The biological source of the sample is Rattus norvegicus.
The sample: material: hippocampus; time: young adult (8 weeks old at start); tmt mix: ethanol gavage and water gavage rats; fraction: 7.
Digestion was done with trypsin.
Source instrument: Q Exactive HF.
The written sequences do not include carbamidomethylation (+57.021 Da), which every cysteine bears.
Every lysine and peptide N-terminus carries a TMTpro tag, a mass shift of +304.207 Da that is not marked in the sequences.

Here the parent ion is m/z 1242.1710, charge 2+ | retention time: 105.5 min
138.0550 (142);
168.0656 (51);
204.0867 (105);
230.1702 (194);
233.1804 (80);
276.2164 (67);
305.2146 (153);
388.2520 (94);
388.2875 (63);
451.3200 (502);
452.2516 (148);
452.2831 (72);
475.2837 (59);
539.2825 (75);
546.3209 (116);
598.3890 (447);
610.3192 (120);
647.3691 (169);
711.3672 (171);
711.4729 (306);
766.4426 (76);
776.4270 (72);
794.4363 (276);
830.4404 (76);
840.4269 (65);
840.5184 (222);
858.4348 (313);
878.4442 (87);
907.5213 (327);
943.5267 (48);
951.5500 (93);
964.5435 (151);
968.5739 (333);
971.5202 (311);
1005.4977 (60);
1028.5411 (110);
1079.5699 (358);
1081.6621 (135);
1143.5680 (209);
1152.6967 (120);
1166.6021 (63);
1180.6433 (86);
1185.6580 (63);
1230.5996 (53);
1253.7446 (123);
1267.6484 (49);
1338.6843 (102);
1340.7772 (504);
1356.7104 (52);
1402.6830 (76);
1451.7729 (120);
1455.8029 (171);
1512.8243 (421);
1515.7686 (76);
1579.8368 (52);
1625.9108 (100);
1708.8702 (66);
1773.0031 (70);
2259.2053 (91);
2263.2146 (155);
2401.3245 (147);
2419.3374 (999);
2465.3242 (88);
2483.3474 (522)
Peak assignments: 451.32 = y1 +K | 598.39 = y2 +F | 711.47 = y3 +L | 840.52 = y4 +E | 968.57 = y5 +Q | 1081.66 = y6 +I | 1152.70 = y7 +A | 1253.74 = y8 +T | 1340.78 = y9 +S | 1455.80 = y10 +N[+0.9840] | 1512.82 = y11 +G | 1625.91 = y12 +I | 452.25 = b1 +M[+15.9949] | 539.28 = b2 +S | 610.32 = b3 +A | 711.37 = b4 +T | 858.43 = b5 +F | 971.52 = b6 +I | 1028.54 = b7 +G | 1143.57 = b8 +N[+0.9840] | 1230.60 = b9 +S | 1402.68 = b11 +TA | 1515.77 = b12 +I | 951.55 = y5-NH3 | 475.28 = b2-CH4SO | 546.32 = b3-CH4SO | 647.37 = b4-CH4SO | 794.44 = b5-CH4SO | 840.43 = b5-H2O | 907.52 = b6-CH4SO | 964.54 = b7-CH4SO | 1079.57 = b8-CH4SO | 1166.60 = b9-CH4SO | 1267.65 = b10-CH4SO | 1338.68 = b11-CH4SO | 1451.77 = b12-CH4SO | 1579.84 = b13-CH4SO | 1708.87 = b14-CH4SO | 830.44 = a5 | 943.53 = a6 | 2483.35 = precursor | 305.21 = whole tag
Best candidate: M[+15.9949]SATFIGN[+0.9840]STAIQELFK 0.99
Molecular formula: C99[13C]14H181N21[15N]4O34S
Monoisotopic mass: 2482.3275 Da
Precursor mass error: -0.0 ppm
Explained intensity: 73%
Bond coverage: 16 of 16
Neutral mass: 2482.327 Da
Order not shown by the fragments: none